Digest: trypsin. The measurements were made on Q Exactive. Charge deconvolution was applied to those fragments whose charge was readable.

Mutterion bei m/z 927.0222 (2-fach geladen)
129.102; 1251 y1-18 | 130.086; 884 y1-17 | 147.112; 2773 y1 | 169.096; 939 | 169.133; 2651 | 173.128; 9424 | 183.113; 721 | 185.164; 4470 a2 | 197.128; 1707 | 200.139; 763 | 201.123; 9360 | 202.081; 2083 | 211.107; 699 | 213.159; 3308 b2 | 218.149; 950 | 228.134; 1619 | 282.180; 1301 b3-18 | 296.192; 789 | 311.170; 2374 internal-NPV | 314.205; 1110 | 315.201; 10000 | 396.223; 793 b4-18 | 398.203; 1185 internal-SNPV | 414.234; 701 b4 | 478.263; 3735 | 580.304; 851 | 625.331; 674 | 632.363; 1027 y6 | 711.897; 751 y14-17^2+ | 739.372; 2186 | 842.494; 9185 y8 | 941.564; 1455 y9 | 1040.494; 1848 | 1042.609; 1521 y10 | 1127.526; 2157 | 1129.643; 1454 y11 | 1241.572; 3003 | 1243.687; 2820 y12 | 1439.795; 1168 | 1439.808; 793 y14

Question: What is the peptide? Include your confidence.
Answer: VISNPVNSTVPIAAETLK - almost certain

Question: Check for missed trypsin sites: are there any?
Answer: It has none.

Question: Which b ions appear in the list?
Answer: b2 and b4.